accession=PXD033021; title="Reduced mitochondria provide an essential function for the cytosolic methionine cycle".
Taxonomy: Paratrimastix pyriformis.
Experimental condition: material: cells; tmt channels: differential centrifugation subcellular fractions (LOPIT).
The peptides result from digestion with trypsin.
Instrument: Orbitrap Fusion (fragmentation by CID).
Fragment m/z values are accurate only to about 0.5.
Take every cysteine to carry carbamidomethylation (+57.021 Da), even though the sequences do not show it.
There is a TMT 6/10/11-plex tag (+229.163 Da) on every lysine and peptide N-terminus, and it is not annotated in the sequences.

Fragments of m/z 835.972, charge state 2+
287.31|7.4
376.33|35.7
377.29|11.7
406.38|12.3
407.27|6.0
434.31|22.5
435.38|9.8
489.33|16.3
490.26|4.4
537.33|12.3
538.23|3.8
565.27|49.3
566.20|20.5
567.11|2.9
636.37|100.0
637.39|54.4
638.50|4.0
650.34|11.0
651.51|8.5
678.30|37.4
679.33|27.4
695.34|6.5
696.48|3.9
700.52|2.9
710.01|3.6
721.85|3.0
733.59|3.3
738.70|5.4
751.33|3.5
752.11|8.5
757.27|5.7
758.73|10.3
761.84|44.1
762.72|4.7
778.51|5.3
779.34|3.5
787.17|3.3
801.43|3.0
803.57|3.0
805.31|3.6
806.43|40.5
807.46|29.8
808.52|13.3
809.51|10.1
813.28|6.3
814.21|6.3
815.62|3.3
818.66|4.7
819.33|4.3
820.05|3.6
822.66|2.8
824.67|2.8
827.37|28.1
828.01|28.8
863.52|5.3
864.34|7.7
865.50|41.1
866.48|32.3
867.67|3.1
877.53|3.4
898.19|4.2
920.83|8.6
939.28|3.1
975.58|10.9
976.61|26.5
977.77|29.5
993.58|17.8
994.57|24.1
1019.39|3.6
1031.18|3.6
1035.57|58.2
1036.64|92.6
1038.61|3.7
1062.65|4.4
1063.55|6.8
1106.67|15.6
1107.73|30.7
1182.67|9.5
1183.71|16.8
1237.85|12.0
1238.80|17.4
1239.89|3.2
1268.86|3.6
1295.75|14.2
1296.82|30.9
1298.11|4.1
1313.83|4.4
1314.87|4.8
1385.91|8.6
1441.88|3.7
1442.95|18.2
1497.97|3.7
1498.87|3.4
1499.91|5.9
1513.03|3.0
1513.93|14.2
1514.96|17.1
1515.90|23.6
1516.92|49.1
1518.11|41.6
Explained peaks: 376.33 is y1 | 489.33 is y2 | 636.37 is y3 | 751.33 is y4 | 865.50 is y6 | 993.58 is y7 | 1106.67 is y8 | 1237.85 is y9 | 287.31 is b1 | 434.31 is b2 | 565.27 is b3 | 678.30 is b4 | 806.43 is b5 | 863.52 is b6 | 1035.57 is b8 | 1182.67 is b9 | 1295.75 is b10 | 975.58 is y7-H2O | 976.61 is y7-NH3 | 406.38 is a2 | 537.33 is a3 | 650.34 is a4 | 778.51 is a5 | 377.29 is y1 13C | 490.26 is y2 13C | 566.20 is b3 13C | 637.39 is y3 13C
Peptide matches:
- GFMIQGGDFLK | 0.99
Theoretical neutral mass: 1669.9267 Da
Backbone bonds with an ion: 10 of 10
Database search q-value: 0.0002
Protein's organism: Paratrimastix pyriformis
Measured neutral mass: 1669.929 Da